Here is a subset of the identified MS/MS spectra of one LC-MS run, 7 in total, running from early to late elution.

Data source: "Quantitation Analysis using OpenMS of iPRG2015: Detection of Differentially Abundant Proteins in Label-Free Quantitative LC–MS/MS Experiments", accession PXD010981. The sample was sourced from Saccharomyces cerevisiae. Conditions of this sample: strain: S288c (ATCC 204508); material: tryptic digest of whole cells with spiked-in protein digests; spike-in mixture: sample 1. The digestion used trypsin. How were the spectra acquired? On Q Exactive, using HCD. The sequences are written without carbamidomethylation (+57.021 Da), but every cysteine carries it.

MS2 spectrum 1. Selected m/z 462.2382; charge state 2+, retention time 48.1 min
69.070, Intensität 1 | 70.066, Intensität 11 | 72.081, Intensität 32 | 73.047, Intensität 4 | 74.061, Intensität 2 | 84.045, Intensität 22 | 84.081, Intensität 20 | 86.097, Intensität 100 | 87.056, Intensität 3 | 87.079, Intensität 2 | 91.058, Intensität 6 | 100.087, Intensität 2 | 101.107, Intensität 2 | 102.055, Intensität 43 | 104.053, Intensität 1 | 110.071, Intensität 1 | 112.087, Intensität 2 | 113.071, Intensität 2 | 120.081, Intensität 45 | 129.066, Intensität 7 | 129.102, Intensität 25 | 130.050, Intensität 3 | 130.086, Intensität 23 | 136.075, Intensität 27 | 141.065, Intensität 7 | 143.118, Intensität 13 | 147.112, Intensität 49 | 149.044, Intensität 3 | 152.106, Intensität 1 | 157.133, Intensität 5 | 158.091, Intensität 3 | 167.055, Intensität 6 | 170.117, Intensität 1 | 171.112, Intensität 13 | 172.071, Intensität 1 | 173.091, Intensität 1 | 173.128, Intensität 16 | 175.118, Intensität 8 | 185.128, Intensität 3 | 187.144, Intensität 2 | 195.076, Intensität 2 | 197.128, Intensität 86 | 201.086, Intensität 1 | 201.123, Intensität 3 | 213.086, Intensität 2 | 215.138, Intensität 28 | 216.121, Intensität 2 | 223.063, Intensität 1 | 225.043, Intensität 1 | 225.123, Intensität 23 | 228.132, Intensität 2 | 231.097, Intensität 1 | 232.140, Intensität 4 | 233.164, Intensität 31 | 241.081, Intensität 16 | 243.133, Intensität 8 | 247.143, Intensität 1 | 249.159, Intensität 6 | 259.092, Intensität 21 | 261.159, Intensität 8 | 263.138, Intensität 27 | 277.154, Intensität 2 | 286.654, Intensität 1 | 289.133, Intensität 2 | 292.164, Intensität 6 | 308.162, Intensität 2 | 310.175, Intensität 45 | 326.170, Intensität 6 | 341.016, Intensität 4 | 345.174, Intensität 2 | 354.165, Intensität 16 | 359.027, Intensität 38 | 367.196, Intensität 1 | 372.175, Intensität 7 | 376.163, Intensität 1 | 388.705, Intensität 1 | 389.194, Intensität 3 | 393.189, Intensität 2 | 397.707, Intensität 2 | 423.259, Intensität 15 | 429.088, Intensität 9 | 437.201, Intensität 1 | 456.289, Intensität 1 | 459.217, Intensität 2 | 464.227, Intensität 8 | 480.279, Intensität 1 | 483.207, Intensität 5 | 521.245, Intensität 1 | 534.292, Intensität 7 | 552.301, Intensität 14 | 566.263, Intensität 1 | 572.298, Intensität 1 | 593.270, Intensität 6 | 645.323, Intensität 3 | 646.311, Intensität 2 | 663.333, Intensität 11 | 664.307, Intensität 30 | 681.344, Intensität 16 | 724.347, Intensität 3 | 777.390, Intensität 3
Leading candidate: ELEELYK
ID confidence: 99%
Competing matches: n/a
Fragment matches: 84.045 imm E-H2O; 84.081 imm K-NH3; 86.097 imm L/I; 101.107 imm K; 102.055 a1+; 129.102 y1-H2O+; 130.086 y1-NH3+; 136.075 imm Y; 147.112 y1+; 215.138 a2+; 225.123 b2-H2O+; 231.097 EE-CO internal; 241.081 EE-H2O internal; 243.133 b2+; 249.159 LY-CO internal; 259.092 EE internal; 277.154 LY internal; 292.164 y2-H2O+; 310.175 y2+; 354.165 b3-H2O+; 372.175 b3+; 423.259 y3+; 483.207 b4-H2O+; 534.292 y4-H2O+; 552.301 y4+; 663.333 y5-H2O+; 681.344 y5+

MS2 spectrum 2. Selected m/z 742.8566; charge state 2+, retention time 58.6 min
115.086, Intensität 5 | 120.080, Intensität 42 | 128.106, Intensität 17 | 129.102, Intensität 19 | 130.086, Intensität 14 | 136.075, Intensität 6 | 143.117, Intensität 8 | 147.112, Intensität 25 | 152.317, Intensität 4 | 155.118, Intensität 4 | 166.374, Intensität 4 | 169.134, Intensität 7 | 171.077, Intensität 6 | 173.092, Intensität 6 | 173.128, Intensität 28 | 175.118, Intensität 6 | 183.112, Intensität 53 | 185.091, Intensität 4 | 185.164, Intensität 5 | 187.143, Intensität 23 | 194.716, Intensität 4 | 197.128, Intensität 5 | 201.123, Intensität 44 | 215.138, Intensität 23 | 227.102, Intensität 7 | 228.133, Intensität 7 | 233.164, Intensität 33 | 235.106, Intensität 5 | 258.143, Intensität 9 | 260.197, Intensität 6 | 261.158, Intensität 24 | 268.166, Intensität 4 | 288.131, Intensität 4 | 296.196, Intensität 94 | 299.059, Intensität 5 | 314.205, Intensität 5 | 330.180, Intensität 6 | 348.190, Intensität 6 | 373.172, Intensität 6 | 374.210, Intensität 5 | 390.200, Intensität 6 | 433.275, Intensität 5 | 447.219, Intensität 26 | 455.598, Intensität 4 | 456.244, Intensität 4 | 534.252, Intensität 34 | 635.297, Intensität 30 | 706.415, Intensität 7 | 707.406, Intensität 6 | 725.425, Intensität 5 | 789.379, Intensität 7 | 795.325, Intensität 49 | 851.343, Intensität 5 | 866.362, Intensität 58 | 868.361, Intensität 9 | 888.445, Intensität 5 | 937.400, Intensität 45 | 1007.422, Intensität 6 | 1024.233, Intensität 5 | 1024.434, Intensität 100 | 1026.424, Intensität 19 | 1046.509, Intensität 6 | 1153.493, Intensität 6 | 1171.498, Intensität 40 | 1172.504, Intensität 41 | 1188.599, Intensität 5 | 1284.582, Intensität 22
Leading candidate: VTLFSAACTSGNEK
ID confidence: 99%
Competing matches: n/a
Fragment matches: 120.080 imm F; 129.102 y1-H2O+; 130.086 y1-NH3+; 147.112 y1+; 173.128 a2+; 183.112 b2-H2O+; 187.143 TL-CO internal; 197.128 TL-H2O internal; 201.123 b2+; 215.138 TL internal; 233.164 LF-CO internal; 235.106 FS internal; 258.143 y2-H2O+; 261.158 LF internal; 296.196 b3-H2O+; 314.205 b3+; 330.180 LFS-H2O internal; 348.190 LFS internal; 373.172 y3-NH3+; 390.200 y3+; 447.219 y4+; 534.252 y5+; 635.297 y6+; 795.325 y7+; 866.362 y8+; 937.400 y9+; 1024.434 y10+; 1153.493 y11-H2O+; 1171.498 y11+; 1172.504 y11+ 13C; 1284.582 y12+

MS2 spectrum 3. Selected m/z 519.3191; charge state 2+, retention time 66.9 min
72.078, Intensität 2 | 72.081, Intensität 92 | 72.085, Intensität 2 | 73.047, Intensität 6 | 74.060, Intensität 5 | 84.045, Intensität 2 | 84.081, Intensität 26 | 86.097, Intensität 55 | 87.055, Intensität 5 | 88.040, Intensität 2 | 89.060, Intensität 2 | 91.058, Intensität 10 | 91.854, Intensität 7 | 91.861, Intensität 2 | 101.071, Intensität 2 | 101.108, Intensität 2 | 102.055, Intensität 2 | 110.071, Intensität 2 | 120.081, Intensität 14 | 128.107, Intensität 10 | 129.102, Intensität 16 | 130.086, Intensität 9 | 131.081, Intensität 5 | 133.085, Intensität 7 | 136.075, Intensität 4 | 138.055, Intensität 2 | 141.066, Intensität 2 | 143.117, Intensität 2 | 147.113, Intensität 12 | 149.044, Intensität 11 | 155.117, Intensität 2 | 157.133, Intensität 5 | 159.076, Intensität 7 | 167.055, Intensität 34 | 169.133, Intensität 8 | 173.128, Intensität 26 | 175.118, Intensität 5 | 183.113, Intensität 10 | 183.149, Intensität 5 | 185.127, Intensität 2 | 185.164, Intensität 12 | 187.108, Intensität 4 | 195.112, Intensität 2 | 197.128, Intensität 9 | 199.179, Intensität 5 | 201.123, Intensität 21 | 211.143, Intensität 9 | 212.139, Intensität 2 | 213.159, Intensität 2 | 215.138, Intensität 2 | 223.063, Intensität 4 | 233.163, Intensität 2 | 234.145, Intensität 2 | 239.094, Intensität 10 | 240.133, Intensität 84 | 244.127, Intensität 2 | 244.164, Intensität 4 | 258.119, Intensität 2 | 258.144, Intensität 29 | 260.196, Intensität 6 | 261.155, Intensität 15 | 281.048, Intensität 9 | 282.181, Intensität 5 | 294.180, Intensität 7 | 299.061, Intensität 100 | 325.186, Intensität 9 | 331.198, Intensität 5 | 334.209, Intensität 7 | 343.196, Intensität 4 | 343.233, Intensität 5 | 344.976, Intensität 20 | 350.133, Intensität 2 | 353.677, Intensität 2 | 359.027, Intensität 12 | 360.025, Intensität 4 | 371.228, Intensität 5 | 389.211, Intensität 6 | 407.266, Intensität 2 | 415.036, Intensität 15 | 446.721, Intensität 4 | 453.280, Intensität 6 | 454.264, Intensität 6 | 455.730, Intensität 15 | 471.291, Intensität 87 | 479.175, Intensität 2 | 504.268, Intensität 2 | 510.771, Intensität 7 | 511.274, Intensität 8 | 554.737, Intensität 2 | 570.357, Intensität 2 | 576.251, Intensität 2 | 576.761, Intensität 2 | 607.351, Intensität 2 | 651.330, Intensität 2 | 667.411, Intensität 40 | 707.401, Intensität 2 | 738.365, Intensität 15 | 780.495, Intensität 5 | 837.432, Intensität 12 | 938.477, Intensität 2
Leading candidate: ASVIPVPLNK
ID confidence: 99%
Competing matches: n/a
Fragment matches: 72.081 imm V; 84.081 imm K-NH3; 86.097 imm L/I; 87.055 imm N; 101.108 imm K; 129.102 y1-H2O+; 130.086 y1-NH3+; 131.081 a2+; 141.066 b2-H2O+; 147.113 y1+; 159.076 b2+; 169.133 PV-CO internal; 183.149 IP-CO internal; 185.164 VI-CO internal; 187.108 SV internal; 197.128 PV internal; 211.143 IP internal; 213.159 VI internal; 240.133 b3-H2O+; 244.127 y2-NH3+; 258.144 b3+; 261.155 y2+; 294.180 PVP internal; 325.186 PLN internal; 334.209 y6++; 343.233 a4+; 371.228 b4+; 407.266 IPVP internal; 453.280 y4-H2O+; 454.264 y4-NH3+; 471.291 y4+; 570.357 y5+; 667.411 y6+; 780.495 y7+

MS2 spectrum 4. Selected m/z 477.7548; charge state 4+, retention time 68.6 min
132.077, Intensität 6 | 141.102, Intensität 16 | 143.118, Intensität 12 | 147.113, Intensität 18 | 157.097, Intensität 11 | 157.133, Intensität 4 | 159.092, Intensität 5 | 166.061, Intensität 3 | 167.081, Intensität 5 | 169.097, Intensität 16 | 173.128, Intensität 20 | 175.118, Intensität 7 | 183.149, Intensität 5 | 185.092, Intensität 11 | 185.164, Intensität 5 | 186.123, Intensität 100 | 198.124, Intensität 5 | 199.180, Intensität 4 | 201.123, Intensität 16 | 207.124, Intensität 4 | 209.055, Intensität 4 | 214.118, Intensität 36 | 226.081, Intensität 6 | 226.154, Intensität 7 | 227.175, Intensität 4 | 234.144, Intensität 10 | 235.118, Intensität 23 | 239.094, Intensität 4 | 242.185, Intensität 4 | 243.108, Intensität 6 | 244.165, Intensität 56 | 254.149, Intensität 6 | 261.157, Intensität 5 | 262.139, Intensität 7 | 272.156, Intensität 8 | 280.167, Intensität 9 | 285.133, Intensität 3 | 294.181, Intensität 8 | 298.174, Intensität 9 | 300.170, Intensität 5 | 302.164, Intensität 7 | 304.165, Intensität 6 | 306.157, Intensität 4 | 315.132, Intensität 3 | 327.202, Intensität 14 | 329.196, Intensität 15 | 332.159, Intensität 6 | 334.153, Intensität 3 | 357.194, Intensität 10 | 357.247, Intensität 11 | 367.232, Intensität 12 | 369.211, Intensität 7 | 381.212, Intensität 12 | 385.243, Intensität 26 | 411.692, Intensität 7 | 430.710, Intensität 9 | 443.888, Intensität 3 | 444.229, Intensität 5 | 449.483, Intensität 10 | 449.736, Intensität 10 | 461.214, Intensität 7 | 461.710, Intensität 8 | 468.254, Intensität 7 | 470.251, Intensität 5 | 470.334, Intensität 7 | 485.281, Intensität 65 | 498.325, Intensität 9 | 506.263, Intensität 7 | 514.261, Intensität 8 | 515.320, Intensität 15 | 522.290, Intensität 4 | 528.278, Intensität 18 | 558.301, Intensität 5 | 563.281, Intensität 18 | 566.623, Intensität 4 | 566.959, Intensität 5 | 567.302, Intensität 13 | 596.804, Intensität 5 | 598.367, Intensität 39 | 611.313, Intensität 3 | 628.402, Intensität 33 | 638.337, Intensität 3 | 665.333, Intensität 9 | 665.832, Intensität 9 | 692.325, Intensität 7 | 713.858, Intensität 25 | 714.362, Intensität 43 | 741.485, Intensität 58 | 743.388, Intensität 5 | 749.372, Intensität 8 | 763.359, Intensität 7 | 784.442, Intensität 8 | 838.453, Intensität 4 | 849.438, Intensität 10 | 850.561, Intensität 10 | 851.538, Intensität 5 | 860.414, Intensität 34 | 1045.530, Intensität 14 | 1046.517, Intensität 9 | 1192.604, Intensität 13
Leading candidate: IPSLAPHFGKPAEGPFDK
ID confidence: 99%
Competing matches: n/a
Fragment matches: 147.113 y1+; 183.149 a2+; 262.139 y2+; 280.167 b3-H2O+; 298.174 b3+; 430.710 y8++; 443.888 y12+++; 449.483 y17++++; 449.736 y17++++ 13C; 468.254 b14+++; 506.263 y4+; 514.261 y10-H2O++; 563.281 y5+; 566.623 y16+++; 566.959 y16+++ 13C; 596.804 y11++; 665.333 y12++; 665.832 y12++ 13C; 692.325 y6+; 713.858 y13++; 714.362 y13++ 13C; 749.372 y14++; 763.359 y7+; 849.438 y16++; 860.414 y8+; 1045.530 y10+; 1192.604 y11+
Looks chimeric with: NVILSAIPK (2+, m/z 477.80): 214.118 b2+; 244.165 y2+; 327.202 b3+; 357.247 y3+; 515.320 y5+; 628.402 y6+; 741.485 y7+

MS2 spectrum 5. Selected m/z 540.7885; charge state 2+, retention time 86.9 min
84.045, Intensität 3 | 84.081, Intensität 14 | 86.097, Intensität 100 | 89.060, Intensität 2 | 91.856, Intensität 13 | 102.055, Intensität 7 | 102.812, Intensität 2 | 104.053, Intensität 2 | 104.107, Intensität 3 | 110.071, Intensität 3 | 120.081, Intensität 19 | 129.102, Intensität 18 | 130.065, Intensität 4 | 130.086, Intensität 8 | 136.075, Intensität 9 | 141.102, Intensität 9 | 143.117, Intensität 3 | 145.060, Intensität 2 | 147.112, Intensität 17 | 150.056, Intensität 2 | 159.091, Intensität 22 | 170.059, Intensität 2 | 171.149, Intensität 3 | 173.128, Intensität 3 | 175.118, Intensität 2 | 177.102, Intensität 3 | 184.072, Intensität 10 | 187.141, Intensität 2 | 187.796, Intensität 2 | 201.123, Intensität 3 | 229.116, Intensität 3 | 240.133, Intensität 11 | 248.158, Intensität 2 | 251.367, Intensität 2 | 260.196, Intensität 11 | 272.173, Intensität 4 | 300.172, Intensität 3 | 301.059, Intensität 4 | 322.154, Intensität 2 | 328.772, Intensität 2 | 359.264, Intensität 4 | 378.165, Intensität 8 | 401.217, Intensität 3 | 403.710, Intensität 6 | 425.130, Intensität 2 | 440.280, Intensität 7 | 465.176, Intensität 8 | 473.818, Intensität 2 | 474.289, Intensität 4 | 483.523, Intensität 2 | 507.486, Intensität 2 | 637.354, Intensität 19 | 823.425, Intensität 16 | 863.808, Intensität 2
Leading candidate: GSLWYDVLK
ID confidence: 99%
Competing matches: n/a
Fragment matches: 84.081 imm K-NH3; 86.097 imm L/I; 129.102 y1-H2O+; 130.086 y1-NH3+; 136.075 imm Y; 145.060 b2+; 147.112 y1+; 159.091 imm W; 173.128 SL-CO internal; 201.123 SL internal; 240.133 b3-H2O+; 260.196 y2+; 272.173 LW-CO internal; 300.172 LW internal; 359.264 y3+; 378.165 YDV internal; 403.710 y6-NH3++; 465.176 WYD internal; 474.289 y4+; 637.354 y5+; 823.425 y6+

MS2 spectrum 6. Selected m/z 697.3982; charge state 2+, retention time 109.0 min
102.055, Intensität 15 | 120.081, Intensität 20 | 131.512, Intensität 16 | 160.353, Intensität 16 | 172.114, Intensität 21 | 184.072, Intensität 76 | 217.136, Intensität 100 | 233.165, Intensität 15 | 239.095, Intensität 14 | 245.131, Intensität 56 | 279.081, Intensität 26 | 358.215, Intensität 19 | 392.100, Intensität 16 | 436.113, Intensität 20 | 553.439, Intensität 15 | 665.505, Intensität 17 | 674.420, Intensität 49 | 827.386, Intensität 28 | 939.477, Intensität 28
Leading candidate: MLIFTNPGLIFK
ID confidence: 90%
Competing matches: n/a
Fragment matches: 120.081 imm F; 217.136 a2+; 245.131 b2+; 358.215 b3+; 674.420 y6+

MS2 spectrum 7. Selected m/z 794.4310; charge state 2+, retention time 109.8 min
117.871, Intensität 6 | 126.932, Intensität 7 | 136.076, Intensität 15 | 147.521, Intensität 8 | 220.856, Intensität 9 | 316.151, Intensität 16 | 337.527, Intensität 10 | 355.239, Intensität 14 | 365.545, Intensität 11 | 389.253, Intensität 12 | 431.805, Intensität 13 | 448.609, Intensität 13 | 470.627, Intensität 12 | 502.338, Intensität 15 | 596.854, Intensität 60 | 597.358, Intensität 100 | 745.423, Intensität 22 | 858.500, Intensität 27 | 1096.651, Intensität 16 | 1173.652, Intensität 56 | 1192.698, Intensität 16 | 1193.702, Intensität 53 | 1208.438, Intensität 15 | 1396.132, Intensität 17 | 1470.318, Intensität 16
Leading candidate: LDSVDSLLQDITLR
ID confidence: 90%
Competing matches: n/a
Fragment matches: 316.151 b3+; 389.253 y3+; 502.338 y4+; 745.423 y6+; 858.500 y7+; 1173.652 y10+